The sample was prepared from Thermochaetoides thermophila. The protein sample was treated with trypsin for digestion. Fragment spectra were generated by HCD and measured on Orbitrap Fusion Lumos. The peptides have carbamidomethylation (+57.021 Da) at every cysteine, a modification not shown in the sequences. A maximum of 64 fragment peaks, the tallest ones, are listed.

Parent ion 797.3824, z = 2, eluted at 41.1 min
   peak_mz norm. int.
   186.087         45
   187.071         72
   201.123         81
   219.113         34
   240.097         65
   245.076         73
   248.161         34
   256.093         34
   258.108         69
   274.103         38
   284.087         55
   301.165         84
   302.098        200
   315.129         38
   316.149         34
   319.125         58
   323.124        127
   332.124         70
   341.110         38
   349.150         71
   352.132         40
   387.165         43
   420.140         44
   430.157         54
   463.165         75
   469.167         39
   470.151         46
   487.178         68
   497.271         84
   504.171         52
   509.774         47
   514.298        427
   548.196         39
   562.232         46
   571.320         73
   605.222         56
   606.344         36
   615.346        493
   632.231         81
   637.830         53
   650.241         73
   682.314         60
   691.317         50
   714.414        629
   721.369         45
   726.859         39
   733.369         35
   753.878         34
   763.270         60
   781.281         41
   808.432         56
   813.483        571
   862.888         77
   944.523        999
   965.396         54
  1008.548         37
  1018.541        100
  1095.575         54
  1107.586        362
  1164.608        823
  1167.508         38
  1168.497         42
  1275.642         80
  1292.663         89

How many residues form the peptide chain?
It has 14 residues.

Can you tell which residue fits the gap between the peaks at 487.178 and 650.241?
The separation is 163.063, consistent with tyrosine (Y) at residue mass 163.063.

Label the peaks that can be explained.
y(4) = 514.298; y(5) = 615.346; y(6) = 714.414; y(7) = 813.483; y(8) = 944.523; y(9) = 1107.586; y(10) = 1164.608; y(11) = 1292.663; b(3) = 302.098; b(4) = 430.157; b(5) = 487.178; b(6) = 650.241; b(7) = 781.281; y(4)-NH3 = 497.271; y(11)-NH3 = 1275.642; y(11)-H2O²⁺ = 637.830; b(3)-H2O = 284.087; b(5)-H2O = 469.167; b(5)-NH3 = 470.151; b(6)-H2O = 632.231; b(7)-H2O = 763.270; a(3) = 274.103; int(QG) = 186.087; int(GE) = 187.071; int(VT) = 201.123; int(EQ-H2O) = 240.097; int(EQ) = 258.108; int(GEQ) = 315.129; int(QGY) = 349.150; int(GYM) = 352.132

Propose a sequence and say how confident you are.
DGEQGYMVVTPLER
P(correct): 0.99

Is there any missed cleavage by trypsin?
No site was missed.

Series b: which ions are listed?
b3, b4, b5, b6 and b7.

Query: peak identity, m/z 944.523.
m/z 944.523 = y(8); the last 8 residues (MVVTPLER), charge 1+.